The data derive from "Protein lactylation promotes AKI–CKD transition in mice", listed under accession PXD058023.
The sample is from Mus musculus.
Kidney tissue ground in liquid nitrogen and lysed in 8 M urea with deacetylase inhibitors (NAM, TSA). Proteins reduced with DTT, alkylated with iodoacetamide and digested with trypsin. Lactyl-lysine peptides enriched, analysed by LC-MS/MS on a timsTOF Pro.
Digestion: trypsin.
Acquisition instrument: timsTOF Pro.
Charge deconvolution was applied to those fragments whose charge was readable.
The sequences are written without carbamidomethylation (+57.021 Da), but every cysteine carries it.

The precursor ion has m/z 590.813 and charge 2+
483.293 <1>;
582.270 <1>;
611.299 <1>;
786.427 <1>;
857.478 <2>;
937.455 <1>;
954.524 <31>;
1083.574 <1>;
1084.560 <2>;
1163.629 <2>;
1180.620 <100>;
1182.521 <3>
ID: PEPSK(lac)SAPAPK - 90%
PTMs: lactylation on K5
Theoretical neutral mass: 1179.6136 Da
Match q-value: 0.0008
Stretches of unproven order: S4-K5, A7-A9, P10-K11
Peaks accounted for:
| m/z | ion |
|---|---|
| 1180.620 | prec+ |
| 954.524 | y9+ |
| 857.478 | y8+ |
| 937.455 | b9+ |
| 611.299 | b5+ |
| 483.293 | y5+ |
| 1083.574 | y10+ |